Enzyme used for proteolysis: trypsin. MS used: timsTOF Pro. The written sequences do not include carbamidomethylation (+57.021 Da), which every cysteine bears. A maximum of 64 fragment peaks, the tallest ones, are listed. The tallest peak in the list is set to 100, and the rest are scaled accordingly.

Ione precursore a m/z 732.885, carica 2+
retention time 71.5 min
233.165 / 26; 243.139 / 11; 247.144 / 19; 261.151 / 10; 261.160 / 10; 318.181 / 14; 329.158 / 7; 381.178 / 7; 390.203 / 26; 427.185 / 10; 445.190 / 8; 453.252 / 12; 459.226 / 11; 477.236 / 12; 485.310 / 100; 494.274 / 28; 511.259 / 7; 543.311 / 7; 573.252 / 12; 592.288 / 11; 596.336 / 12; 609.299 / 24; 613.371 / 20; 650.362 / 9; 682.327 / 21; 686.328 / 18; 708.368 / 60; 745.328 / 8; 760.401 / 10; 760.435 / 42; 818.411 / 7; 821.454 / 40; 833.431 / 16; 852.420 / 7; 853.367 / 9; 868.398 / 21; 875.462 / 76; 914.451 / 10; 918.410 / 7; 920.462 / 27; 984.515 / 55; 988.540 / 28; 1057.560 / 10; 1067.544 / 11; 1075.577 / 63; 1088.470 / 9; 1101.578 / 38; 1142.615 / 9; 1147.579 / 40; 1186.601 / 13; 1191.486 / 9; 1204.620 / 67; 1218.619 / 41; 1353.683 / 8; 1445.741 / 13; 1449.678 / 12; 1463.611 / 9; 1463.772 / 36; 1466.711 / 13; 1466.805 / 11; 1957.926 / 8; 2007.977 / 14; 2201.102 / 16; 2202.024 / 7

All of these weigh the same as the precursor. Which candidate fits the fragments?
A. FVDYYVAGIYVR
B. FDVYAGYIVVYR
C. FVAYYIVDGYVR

The answer is C, FVAYYIVDGYVR. How many b and y ions match? 2 for A, 0 for B and 9 for C.

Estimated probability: 99%
Fragment assignments: b2 = 247.144, b3 = 318.181, y4 = 494.274, internal AYYI = 511.259, y5 = 609.299, y6 = 708.368, y7 = 821.454, y8 = 984.515, y9 = 1147.579, y10 = 1218.619